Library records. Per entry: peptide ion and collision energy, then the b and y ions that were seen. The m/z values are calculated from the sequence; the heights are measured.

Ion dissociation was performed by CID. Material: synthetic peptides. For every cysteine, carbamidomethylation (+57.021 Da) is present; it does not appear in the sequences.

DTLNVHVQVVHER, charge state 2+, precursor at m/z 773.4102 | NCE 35
304.162	0.094 [y2]
330.166	0.039 [b3]
340.672	0.004 [b6^2]
390.206	0.042 [b7^2]
433.746	0.013 [y7^2]
441.220	0.295 [y3]
444.209	0.069 [b4]
454.235	0.023 [b8^2]
502.275	0.258 [y8^2]
503.769	0.052 [b9^2]
540.289	0.405 [y4]
543.277	0.184 [b5]
551.809	0.095 [y9^2]
553.304	0.079 [b10^2]
608.831	0.243 [y10^2]
639.357	0.177 [y5]
665.373	0.231 [y11^2]
680.336	0.297 [b6]
715.897	0.972 [y12^2]
767.416	0.303 [y6]
779.405	0.101 [b7]
866.484	0.398 [y7]
907.463	0.074 [b8]
1003.543	1.000 [y8]
1006.532	0.181 [b9]
1102.612	0.180 [y9]
1105.600	0.177 [b10]
1216.655	0.117 [y10]
1242.659	0.102 [b11]
1329.739	0.013 [y11]
1371.702	0.108 [b12]

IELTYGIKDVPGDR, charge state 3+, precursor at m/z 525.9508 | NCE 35
175.119	0.004 [y1]
222.614	0.015 [y4^2]
243.134	0.089 [b2]
272.148	0.001 [y5^2]
290.146	0.001 [y2]
329.661	0.001 [y6^2]
347.167	0.005 [y3]
356.218	0.008 [b3]
393.709	0.006 [y7^2]
444.220	0.087 [y4]
450.251	0.002 [y8^2]
457.266	0.005 [b4]
459.768	0.002 [b8^2]
478.762	0.017 [y9^2]
517.282	0.013 [b9^2]
543.289	0.013 [y5]
560.293	0.026 [y10^2]
566.816	0.013 [b10^2]
610.817	0.066 [y11^2]
615.342	0.002 [b11^2]
620.329	0.003 [b5]
658.315	0.034 [y6]
667.359	1.000 [y12^2]
677.350	0.003 [b6]
701.367	0.003 [b13^2]
731.880	0.141 [y13^2]
786.410	0.002 [y7]
790.435	0.004 [b7]
899.495	0.001 [y8]
918.529	0.001 [b8]
956.516	0.001 [y9]
1033.556	0.007 [b9]
1119.579	0.001 [y10]
1132.625	0.007 [b10]

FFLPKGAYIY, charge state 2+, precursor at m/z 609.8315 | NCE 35
182.081	0.119 [y1]
295.144	0.693 [b2]
295.165	0.693 [y2]
317.192	0.001 [b5^2]
381.221	0.002 [b7^2]
406.221	0.007 [y7^2]
408.228	0.312 [b3]
458.229	0.022 [y3]
462.753	0.143 [b8^2]
462.763	0.143 [y8^2]
505.281	0.244 [b4]
519.295	0.332 [b9^2]
529.266	0.009 [y4]
536.297	0.010 [y9^2]
586.287	0.011 [y5]
633.376	0.008 [b5]
690.397	0.003 [b6]
714.382	0.015 [y6]
761.434	0.056 [b7]
811.435	1.000 [y7]
924.498	0.786 [b8]
924.519	0.786 [y8]
1037.582	0.586 [b9]
1071.587	0.010 [y9]

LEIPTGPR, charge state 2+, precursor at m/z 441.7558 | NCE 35
175.119	0.002 [y1]
243.134	0.566 [b2]
264.150	0.020 [y5^2]
272.172	0.006 [y2]
320.692	0.161 [y6^2]
329.193	0.015 [y3]
356.218	0.425 [b3]
385.214	0.006 [y7^2]
430.241	0.017 [y4]
453.271	0.005 [b4]
527.294	1.000 [y5]
554.318	0.007 [b5]
611.340	0.004 [b6]
640.378	0.448 [y6]
708.393	0.002 [b7]
769.420	0.011 [y7]